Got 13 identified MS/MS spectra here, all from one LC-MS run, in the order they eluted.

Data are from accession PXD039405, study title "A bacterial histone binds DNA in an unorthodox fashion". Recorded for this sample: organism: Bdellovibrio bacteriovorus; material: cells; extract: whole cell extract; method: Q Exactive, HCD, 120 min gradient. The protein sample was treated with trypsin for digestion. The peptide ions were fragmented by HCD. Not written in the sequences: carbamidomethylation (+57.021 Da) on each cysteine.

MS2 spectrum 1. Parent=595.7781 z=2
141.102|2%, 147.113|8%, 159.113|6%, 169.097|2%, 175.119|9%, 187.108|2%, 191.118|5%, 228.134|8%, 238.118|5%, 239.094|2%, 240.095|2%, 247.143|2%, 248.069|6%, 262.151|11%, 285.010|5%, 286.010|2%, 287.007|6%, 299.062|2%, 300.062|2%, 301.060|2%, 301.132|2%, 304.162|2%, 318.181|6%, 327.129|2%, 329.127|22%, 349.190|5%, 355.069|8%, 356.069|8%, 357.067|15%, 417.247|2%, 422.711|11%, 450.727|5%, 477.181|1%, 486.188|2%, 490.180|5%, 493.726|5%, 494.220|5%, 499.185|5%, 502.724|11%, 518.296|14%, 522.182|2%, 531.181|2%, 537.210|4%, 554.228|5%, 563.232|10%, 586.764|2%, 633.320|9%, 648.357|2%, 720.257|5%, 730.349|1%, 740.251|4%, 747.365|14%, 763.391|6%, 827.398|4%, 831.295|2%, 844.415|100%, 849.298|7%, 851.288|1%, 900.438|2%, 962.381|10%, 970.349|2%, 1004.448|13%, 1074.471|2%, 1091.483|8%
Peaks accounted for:
175.119  y(1) +R
304.162  y(2) +E
417.247  y(3) +I
518.296  y(4) +T
633.320  y(5) +D
747.365  y(6) +N
844.415  y(7) +P
422.711  y(7)^2
1004.448  y(8) +C
502.724  y(8)^2
1091.483  y(9) +S
187.108  b(2) +VS
827.398  y(7)-NH3
493.726  y(8)-H2O^2
494.220  y(8)-NH3^2
169.097  b(2)-H2O
329.127  b(3)-H2O
159.113  a(2)
586.764  p-H2O^2
248.069  internal-SC
327.129  internal-PND
Best match: VSCPNDTIER [very strong]

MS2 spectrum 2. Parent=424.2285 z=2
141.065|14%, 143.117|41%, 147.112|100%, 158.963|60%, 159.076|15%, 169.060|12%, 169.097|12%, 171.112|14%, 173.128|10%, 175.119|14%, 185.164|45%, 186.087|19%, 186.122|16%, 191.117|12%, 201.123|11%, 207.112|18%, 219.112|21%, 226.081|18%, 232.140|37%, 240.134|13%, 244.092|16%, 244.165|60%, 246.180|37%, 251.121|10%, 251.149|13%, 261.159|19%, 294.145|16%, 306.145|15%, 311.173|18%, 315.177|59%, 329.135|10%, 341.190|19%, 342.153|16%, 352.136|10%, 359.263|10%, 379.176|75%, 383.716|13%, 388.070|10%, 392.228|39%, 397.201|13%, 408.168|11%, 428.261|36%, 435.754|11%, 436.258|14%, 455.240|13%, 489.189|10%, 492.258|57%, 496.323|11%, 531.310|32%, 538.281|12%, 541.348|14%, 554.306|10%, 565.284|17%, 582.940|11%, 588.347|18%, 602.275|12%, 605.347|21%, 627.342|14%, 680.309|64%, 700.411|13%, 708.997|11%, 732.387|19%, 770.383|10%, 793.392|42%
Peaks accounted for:
147.112  y(1) +K
246.180  y(2) +V
359.263  y(3) +I
496.323  y(4) +H
700.411  y(6) +GF
489.189  b(4)
602.275  b(5) +I
141.065  b(2)-CH4SO
392.228  p-CH4SO^2
Best match: M[+15.9949]GFHIVK [strong]

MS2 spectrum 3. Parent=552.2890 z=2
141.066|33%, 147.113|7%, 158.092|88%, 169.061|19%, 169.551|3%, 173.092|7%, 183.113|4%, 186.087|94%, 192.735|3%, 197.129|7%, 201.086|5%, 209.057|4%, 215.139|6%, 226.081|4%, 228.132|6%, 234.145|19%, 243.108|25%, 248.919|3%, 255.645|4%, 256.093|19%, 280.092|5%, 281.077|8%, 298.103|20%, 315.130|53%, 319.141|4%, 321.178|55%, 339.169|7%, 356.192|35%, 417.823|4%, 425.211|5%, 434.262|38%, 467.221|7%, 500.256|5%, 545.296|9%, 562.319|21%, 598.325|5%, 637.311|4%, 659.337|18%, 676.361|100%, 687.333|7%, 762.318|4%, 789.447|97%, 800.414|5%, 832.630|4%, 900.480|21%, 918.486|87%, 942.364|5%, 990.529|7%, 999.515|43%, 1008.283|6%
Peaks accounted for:
147.113  y(1) +K
234.145  y(2) +S
321.178  y(3) +S
434.262  y(4) +L
562.319  y(5) +Q
676.361  y(6) +N
789.447  y(7) +I
918.486  y(8) +E
186.087  b(2) +NA
315.130  b(3) +E
545.296  y(5)-NH3
659.337  y(6)-NH3
900.480  y(8)-H2O
169.061  b(2)-NH3
298.103  b(3)-NH3
158.092  a(2)
173.092  internal-AE-CO
201.086  internal-AE
228.132  internal-IN
243.108  internal-NQ
356.192  internal-INQ
Best match: NAEINQLSSK [very strong]

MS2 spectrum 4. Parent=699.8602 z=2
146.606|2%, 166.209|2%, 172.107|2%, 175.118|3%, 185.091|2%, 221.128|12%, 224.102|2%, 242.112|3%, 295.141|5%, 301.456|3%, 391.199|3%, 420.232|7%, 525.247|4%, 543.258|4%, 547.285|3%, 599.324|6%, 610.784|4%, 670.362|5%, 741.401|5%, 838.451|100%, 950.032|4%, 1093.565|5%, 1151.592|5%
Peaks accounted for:
175.118  y(1) +R
599.324  y(7)
670.362  y(8) +A
741.401  y(9) +A
838.451  y(10) +P
1093.565  y(13) +PSA
547.285  y(13)^2
543.258  b(6)-H2O
221.128  a(2)
185.091  internal-PS
224.102  internal-GPS-H2O
242.112  internal-GPS
Best match: TFGPSAPAAGPAAAGR [strong]

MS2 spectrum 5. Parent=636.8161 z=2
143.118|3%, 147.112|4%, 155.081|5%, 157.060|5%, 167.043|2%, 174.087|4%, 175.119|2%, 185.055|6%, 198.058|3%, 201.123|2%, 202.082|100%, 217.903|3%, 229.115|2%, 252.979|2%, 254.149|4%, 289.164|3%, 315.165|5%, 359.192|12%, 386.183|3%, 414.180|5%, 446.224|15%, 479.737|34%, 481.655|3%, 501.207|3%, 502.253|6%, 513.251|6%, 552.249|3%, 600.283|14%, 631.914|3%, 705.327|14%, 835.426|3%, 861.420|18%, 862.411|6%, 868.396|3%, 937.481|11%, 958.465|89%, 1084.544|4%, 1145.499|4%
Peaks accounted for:
147.112  y(1) +K
359.192  y(3) +PD
446.224  y(4) +S
705.327  y(6) +CV
861.420  y(8) +GV
958.465  y(9) +P
479.737  y(9)^2
202.082  b(2) +SN
315.165  b(3) +I
185.055  b(2)-NH3
174.087  a(2)
155.081  internal-PG
254.149  internal-PGV
414.180  internal-PGVC
513.251  internal-PGVCV
600.283  internal-PGVCVS
Best match: SNIPGVCVSPDK [very strong]

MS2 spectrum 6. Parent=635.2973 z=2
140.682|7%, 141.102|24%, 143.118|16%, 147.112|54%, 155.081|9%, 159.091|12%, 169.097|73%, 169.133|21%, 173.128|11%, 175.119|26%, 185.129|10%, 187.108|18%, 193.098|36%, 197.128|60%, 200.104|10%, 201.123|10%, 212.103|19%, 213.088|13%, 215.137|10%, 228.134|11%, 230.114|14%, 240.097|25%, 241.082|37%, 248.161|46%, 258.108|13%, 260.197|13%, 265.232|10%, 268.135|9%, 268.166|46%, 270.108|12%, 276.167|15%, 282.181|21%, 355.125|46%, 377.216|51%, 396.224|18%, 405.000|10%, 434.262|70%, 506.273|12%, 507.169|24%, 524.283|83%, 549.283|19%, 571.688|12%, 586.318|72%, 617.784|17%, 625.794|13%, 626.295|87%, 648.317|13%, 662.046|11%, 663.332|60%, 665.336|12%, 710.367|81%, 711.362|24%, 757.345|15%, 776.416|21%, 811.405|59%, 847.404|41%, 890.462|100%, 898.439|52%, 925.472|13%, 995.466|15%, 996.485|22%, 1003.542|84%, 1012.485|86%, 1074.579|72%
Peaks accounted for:
175.119  y(1) +R
276.167  y(2) +T
377.216  y(3) +T
524.283  y(4) +F
710.367  y(5) +W
811.405  y(6) +T
898.439  y(7) +S
1012.485  y(8) +N
258.108  b(2) +QE
506.273  y(4)-H2O
995.466  y(8)-NH3
240.097  b(2)-H2O
241.082  b(2)-NH3
355.125  b(3)-NH3
230.114  a(2)
626.295  p-H2O^2
159.091  imm W
Best match: QENSTWFTTR [very strong]
Likely co-fragmented peptide: VPAININDSVTK [z=2] - y(1) 147.112, b(2) 197.128, y(2) 248.161, b(3) 268.166, y(4) 434.262, y(6) 663.332, y(7) 776.416, y(8) 890.462, y(9) 1003.542, y(10) 1074.579

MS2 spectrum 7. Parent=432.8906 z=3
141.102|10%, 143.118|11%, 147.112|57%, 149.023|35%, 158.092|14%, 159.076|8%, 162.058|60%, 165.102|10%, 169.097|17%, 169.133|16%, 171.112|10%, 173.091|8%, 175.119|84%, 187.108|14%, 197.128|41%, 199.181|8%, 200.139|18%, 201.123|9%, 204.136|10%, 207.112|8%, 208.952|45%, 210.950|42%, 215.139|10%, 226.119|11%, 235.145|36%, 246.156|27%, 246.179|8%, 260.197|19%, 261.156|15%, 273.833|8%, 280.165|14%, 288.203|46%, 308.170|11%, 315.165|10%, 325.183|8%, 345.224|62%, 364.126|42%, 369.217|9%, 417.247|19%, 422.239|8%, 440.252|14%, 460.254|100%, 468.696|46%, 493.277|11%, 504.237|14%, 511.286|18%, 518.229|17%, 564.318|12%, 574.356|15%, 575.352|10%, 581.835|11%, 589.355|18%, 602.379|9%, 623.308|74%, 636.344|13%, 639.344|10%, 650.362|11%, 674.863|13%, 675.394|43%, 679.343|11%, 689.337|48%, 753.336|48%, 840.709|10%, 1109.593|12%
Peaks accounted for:
175.119  y(1) +R
246.156  y(2) +A
345.224  y(3) +V
460.254  y(4) +D
623.308  y(5) +Y
169.097  b(2) +AP
369.217  b(4) +VT
440.252  b(5) +A
511.286  b(6) +A
158.092  y(1)-NH3
422.239  b(5)-H2O
493.277  b(6)-H2O
141.102  a(2)
Best match: APVTAAYYDVAR [very strong]

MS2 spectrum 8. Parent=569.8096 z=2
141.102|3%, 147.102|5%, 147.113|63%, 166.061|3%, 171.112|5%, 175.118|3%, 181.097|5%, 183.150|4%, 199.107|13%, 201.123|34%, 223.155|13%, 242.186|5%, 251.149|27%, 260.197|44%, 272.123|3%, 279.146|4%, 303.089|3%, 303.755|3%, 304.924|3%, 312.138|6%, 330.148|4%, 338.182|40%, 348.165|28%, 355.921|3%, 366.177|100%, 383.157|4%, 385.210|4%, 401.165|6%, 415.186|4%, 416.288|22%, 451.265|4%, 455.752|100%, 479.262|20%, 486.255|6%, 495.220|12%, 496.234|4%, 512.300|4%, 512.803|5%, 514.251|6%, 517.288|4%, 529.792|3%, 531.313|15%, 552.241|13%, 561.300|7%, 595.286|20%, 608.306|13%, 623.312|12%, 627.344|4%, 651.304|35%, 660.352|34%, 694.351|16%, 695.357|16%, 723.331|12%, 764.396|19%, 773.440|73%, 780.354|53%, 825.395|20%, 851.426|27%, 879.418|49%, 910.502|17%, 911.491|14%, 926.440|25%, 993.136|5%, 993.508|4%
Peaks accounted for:
147.113  y(1) +K
260.197  y(2) +I
416.288  y(4) +GV
531.313  y(5) +D
660.352  y(6) +E
773.440  y(7) +L
910.502  y(8) +H
455.752  y(8)^2
512.300  y(9)^2 +L
366.177  b(3) +DLH
479.262  b(4) +L
608.306  b(5) +E
723.331  b(6) +D
780.354  b(7) +G
879.418  b(8) +V
242.186  y(2)-H2O
348.165  b(3)-H2O
201.123  a(2)
338.182  a(3)
451.265  a(4)
851.426  a(8)
561.300  p-NH3^2
223.155  internal-LH-CO
251.149  internal-LH
272.123  internal-DGV
385.210  internal-DGVI
401.165  internal-EDGV
495.220  internal-HLED
512.803  y(9)^2 iso1
Best match: DLHLEDGVIK [very strong]
Likely co-fragmented peptide: IPTMVAADYR [z=2] - y(1) 175.118, y(5) 595.286, y(6) 694.351, y(7) 825.395, y(8) 926.440

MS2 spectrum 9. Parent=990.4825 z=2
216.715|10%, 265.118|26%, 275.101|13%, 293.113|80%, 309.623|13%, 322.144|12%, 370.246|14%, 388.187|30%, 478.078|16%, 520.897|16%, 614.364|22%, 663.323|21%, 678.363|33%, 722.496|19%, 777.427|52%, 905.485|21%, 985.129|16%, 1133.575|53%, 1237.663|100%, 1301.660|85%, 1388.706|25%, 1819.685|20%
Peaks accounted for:
678.363  y(6)
777.427  y(7) +V
905.485  y(9) +GA
1133.575  y(11) +NN
1301.660  y(13) +PA
1388.706  y(14) +S
293.113  b(2) +EY
614.364  y(6)-CH4SO
1237.663  y(13)-CH4SO
275.101  b(2)-H2O
388.187  b(3)-H2O
265.118  a(2)
Best match: EYLADSPANNGAVATM[+15.9949]AIR [strong]

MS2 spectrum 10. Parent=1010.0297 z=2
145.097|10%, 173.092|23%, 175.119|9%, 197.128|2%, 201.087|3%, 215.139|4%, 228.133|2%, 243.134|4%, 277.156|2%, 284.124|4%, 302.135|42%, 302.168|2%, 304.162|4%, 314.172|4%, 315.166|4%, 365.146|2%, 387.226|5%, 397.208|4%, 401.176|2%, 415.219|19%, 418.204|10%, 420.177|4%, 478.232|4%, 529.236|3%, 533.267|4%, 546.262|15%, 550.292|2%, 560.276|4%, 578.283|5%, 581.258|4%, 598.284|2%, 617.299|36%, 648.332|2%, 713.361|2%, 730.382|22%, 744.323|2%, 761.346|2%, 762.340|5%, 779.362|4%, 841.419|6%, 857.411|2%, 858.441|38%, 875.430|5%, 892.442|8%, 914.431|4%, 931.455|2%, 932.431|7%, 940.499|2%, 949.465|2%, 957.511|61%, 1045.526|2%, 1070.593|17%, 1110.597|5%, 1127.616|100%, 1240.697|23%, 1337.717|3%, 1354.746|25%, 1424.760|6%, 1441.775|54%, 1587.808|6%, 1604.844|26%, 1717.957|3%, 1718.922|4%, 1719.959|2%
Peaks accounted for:
175.119  y(1) +R
304.162  y(2) +E
418.204  y(3) +N
546.262  y(4) +Q
617.299  y(5) +A
730.382  y(6) +L
858.441  y(7) +Q
957.511  y(8) +V
1070.593  y(9) +I
1127.616  y(10) +G
1240.697  y(11) +L
1354.746  y(12) +N
1441.775  y(13) +S
1604.844  y(14) +Y
173.092  b(2) +TA
302.135  b(3) +E
415.219  b(4) +L
578.283  b(5) +Y
779.362  b(7) +SN
892.442  b(8) +L
949.465  b(9) +G
401.176  y(3)-NH3
529.236  y(4)-NH3
713.361  y(6)-NH3
841.419  y(7)-NH3
1110.597  y(10)-NH3
1337.717  y(12)-NH3
1424.760  y(13)-NH3
1587.808  y(14)-NH3
284.124  b(3)-H2O
397.208  b(4)-H2O
560.276  b(5)-H2O
761.346  b(7)-H2O
931.455  b(9)-H2O
932.431  b(9)-NH3
1045.526  b(10)-NH3
145.097  a(2)
387.226  a(4)
201.087  internal-AE
215.139  internal-EL-CO
228.133  internal-NL
243.134  internal-EL
277.156  internal-LY
314.172  internal-AEL
315.166  internal-SNL
365.146  internal-YSN
478.232  internal-LYSN
Best match: TAELYSNLGIVQLAQNER [very strong]

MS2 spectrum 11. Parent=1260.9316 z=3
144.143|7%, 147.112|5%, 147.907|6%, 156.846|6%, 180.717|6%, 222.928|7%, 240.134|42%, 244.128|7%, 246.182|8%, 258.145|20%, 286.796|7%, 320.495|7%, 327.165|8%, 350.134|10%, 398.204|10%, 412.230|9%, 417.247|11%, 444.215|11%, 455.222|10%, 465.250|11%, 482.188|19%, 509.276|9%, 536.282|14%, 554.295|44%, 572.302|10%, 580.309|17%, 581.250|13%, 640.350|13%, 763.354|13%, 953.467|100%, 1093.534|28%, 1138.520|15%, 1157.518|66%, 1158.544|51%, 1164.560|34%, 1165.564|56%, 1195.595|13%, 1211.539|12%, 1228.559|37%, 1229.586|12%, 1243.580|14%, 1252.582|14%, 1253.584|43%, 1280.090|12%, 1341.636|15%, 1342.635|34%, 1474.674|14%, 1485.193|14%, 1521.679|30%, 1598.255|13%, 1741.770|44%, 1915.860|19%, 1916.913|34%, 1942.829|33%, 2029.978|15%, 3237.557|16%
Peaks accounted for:
147.112  y(1) +K
412.230  y(3) +HQ
953.467  y(8)
1157.518  y(10) +GM[+15.9949]
1228.559  y(11) +A
1341.636  y(12) +L
258.145  b(3) +GSL
572.302  b(7)
1164.560  y(11)-CH4SO
1211.539  y(11)-NH3
1253.584  y(22)-NH3^2
240.134  b(3)-H2O
398.204  b(5)-H2O
455.222  b(6)-H2O
554.295  b(7)-H2O
244.128  internal-SGV
Best match: GSLASGVQIDNSETMVYINTDLMLAGM[+15.9949]PSELDHQK [strong]

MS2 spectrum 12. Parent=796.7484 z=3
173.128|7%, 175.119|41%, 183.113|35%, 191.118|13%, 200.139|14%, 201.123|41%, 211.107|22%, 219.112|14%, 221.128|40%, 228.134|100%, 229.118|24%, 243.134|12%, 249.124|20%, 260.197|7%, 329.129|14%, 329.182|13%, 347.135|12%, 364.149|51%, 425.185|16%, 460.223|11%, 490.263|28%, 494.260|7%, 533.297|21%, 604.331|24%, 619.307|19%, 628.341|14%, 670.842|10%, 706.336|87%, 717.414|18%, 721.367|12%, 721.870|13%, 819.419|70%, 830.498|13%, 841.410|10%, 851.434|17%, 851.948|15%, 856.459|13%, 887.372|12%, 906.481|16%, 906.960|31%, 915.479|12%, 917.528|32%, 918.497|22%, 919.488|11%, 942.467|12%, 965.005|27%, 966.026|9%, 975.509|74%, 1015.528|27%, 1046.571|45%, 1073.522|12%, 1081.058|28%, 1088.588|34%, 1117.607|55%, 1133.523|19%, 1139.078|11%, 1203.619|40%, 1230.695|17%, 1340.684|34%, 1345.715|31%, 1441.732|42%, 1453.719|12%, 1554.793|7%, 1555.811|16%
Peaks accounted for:
175.119  y(1) +R
490.263  y(4) +ISD
619.307  y(5) +E
706.336  y(6) +S
819.419  y(7) +I
918.497  y(8) +V
975.509  y(9) +G
1088.588  y(10) +L
1203.619  y(11) +D
1340.684  y(12) +H
670.842  y(12)^2
1441.732  y(13) +T
721.367  y(13)^2
1554.793  y(14) +I
851.434  y(15)^2 +F
915.479  y(16)^2 +Q
965.005  y(17)^2 +V
1015.528  y(18)^2 +T
1081.058  y(19)^2 +M
228.134  b(2) +LN
460.223  b(4) +MT
906.960  y(16)-NH3^2
211.107  b(2)-NH3
1453.719  b(13)-NH3
200.139  a(2)
173.128  internal-TV-CO
183.113  internal-TV-H2O
201.123  internal-TV
229.118  internal-DL
243.134  internal-EI
329.129  internal-NMT-H2O
329.182  internal-TVQ
347.135  internal-NMT
721.870  y(13)^2 iso1
Best match: LNMTVQFITHDLGVISEISDR [very strong]
Likely co-fragmented peptide: TFDLAESLLASGELK [z=2] - b(2) 249.124, y(2) 260.197, b(3) 364.149, y(6) 604.331, y(7) 717.414, y(8) 830.498, y(9) 917.528, y(10) 1046.571, y(11) 1117.607, y(12) 1230.695, y(13) 1345.715

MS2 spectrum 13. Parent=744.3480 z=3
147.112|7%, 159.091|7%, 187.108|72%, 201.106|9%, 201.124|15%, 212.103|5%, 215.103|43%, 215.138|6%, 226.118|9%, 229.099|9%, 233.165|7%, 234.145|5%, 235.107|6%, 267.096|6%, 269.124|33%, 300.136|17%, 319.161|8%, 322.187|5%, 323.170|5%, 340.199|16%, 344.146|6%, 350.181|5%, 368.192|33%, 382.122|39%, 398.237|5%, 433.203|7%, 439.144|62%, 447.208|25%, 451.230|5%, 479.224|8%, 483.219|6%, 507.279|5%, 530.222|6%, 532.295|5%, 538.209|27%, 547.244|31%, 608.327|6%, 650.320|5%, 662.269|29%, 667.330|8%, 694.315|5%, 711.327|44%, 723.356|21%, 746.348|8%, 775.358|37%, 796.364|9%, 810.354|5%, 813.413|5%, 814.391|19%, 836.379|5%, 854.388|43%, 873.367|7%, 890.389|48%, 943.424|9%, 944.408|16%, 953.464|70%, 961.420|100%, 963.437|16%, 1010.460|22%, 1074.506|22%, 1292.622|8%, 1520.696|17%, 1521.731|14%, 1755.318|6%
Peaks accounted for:
147.112  y(1) +K
319.161  y(3) +GD
433.203  y(4) +N
547.244  y(5) +N
662.269  y(6) +D
775.358  y(7) +L
890.389  y(8) +D
961.420  y(9) +A
1074.506  y(10) +I
1292.622  y(12) +AF
1520.696  y(14) +PM
215.103  b(2) +DV
344.146  b(3) +E
711.327  b(7)
1010.460  b(10) +PMA
530.222  y(5)-NH3
873.367  y(8)-NH3
943.424  y(9)-H2O
944.408  y(9)-NH3
538.209  b(5)-NH3
694.315  b(7)-NH3
187.108  a(2)
201.106  internal-PM-CO
212.103  internal-PN
229.099  internal-PM
269.124  internal-PNG
300.136  internal-PMA
368.192  internal-PNGV
447.208  internal-PMAF
Best match: DVEPNGVPMAFIADLDNNGDK [very strong]